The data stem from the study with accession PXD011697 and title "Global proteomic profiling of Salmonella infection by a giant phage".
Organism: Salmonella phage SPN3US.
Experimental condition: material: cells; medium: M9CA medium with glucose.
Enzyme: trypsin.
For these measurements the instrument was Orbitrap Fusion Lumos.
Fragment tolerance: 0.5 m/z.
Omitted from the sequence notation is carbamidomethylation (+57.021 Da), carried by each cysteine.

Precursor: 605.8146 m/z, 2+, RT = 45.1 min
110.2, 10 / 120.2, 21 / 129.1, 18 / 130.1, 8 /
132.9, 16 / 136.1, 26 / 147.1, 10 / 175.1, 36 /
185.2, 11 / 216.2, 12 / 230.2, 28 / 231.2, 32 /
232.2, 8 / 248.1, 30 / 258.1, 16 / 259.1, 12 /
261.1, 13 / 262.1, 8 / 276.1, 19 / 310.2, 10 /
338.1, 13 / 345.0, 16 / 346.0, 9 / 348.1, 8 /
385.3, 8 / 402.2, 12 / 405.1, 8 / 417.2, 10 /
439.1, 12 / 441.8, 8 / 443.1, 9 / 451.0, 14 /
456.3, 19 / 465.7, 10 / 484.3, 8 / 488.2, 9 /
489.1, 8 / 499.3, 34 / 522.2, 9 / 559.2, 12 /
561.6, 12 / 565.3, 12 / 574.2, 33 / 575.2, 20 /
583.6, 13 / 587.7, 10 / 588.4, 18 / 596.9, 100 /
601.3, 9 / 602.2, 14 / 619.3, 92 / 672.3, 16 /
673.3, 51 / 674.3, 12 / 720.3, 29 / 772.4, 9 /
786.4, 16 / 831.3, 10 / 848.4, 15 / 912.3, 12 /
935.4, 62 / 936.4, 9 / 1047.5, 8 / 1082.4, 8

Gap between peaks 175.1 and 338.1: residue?
A difference of 163.0 is observed; it matches tyrosine (Y), residue mass 163.1.

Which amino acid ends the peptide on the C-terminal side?
Arginine, i.e. R.

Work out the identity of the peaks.
- y1 +R, 175.1
- y2 +Y, 338.1
- y4 +AL, 522.2
- y5 +P, 619.3
- y5²⁺, 310.2
- y6 +T, 720.3
- y7 +Q, 848.4
- y8 +S, 935.4
- y9 +F, 1082.4
- b2 +QF, 276.1
- y5-NH3, 602.2
- b2-H2O, 258.1
- b3-H2O, 345.0
- b5-H2O, 574.2
- b6-NH3, 672.3
- a2, 248.1
- precursor-H2O²⁺, 596.9
- immonium F, 120.2
- immonium Y, 136.1
- y8 13C, 936.4

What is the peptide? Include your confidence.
{"QFSQTPALYR": 0.99}

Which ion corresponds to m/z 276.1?
mz=276.1; ion=b2; description=the first 2 residues (QF), charge 1+

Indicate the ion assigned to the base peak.
That peak, m/z 596.9, is precursor-H2O²⁺: the whole peptide after loss of water.